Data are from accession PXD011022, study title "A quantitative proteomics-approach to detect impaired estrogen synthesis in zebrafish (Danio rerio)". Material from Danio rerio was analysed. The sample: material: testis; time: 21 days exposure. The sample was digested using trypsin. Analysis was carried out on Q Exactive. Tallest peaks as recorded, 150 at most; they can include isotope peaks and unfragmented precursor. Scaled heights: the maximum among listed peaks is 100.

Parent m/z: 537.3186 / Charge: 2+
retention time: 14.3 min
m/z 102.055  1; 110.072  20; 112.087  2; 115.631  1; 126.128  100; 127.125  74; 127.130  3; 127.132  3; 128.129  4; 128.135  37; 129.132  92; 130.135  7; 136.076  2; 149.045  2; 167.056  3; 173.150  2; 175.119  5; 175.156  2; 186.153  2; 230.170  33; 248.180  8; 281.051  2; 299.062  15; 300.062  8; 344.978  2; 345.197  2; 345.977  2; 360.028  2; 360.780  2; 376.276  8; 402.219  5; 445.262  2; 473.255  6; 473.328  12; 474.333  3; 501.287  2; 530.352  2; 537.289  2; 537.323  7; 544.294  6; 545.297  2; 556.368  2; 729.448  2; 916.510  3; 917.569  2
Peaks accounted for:
  126.128 reporter ion
  129.132 reporter ion
  127.125 reporter ion
  128.135 reporter ion
  230.170 cleaved tag
  473.328 y2
  376.276 y1
  537.323 p++
  130.135 reporter ion
  473.255 b3
  544.294 b4
  402.219 b2
  128.129 reporter ion
  127.130 reporter ion
  474.333 y2 isotope
  127.132 reporter ion
  445.262 a3
  345.197 b1
  530.352 y3
  545.297 b4 isotope
  729.448 y6
Best hit: [TMT6plex]-DGAAGPK[TMT6plex]
Assignment confidence: almost certain
PTMs: a TMT 6/10/11-plex tag on the N-terminus and a TMT 6/10/11-plex tag on K7; Chemical formula: C41[13C]8H82N10[15N]2O14; Theoretical neutral mass: 1072.6283 Da; Mass error: -5.2 ppm; Cleavages seen: 6 of 6; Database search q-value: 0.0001; Protein match: Chihuahua (col1a1a, Q6U1J5); Protein positions: 1011-1017; Neutral mass: 1072.623 Da; Residues the ladder does not order: none